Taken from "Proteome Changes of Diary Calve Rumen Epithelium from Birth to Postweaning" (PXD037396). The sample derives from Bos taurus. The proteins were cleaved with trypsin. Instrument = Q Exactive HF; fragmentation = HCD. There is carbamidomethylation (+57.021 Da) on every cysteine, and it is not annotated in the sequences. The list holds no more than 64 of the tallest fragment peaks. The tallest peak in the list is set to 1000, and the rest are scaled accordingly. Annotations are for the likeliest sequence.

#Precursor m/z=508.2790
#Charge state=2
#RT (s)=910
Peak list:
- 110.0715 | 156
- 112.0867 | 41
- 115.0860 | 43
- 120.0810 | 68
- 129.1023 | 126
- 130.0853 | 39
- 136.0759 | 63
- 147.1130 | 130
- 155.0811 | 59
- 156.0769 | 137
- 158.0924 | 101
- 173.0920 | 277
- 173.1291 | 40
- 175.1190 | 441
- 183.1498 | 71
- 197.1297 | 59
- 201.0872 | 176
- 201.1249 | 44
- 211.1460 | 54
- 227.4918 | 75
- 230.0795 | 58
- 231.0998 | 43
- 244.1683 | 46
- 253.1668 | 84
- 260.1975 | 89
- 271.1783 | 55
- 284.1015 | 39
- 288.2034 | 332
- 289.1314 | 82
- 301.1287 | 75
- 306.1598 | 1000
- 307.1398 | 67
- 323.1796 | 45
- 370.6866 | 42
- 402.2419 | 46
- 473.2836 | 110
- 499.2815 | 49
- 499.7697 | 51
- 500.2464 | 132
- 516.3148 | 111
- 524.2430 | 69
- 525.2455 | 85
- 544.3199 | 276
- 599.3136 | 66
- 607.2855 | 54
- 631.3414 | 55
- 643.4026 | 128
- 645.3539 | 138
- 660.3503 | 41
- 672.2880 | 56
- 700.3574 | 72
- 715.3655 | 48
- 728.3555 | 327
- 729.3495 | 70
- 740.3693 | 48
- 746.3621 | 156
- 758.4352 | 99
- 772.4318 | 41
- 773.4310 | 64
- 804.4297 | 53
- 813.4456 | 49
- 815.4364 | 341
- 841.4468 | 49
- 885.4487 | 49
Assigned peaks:
175.1190 → y1
288.2034 → y2
516.3148 → y4
631.3414 → y5
746.3621 → y6
500.2464 → b4
599.3136 → b5
728.3555 → b6
841.4468 → b7
158.0924 → y1-NH3
271.1783 → y2-NH3
885.4487 → y7-NH3
253.1668 → b2-NH3
813.4456 → a7
499.7697 → precursor-NH3++
112.0867 → Imm-R-NH3
Leading candidate: LRDDVELR
Conf.: 99%
Monoisotopic mass: 1014.5458 Da
Bond coverage: 6 of 7
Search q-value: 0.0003
Protein: Fumarylacetoacetase (FAH, A5PKH3)
Location: 96-103
Measured neutral mass: 1014.543 Da
Stretches of unproven order: L1-R2